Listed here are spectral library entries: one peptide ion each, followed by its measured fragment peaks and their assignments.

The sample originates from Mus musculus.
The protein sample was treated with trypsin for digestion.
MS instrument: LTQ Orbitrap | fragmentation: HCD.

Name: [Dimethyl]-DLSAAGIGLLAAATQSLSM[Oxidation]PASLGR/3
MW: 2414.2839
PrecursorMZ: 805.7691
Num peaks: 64
112.63 42
116.07 307 a_1+
118.08 120
155.07 58
162.18 53
173.13 58
175.12 208 y_1+
178.19 131
212.10 84
232.14 170 y_2+
254.26 123
257.15 124 b_2+
341.22 114 int. GIGL
344.18 182 b_3+
348.99 92
368.16 89
407.75 100
413.74 186
415.22 214 b_4+
432.26 104 y_4+
470.28 166
471.29 190
476.30 95
476.64 104
486.26 241 b_5+
506.81 173
537.31 103
543.28 338 b_6+
545.29 227
557.24 102
566.10 135
597.59 117
598.32 219
600.35 999 y_6+
656.36 236 b_7+
669.90 106
683.39 190
713.38 387 b_8+
715.40 407
770.41 446 y_8-CH4SO+
826.47 284 b_9+
827.45 165
828.48 212
830.51 99
834.41 183 y_8+
860.49 106
883.50 247 y_9-CH4SO+
947.49 132 y_9+
970.52 496
1034.53 240 y_10+
1081.57 116
1098.60 242
1117.62 95
1162.61 118
1173.73 94
1199.65 330
1264.63 107
1270.70 180
1271.66 142
1319.03 104
1342.70 124
1418.99 116
1454.92 111
1914.59 110
Probability correct: 90%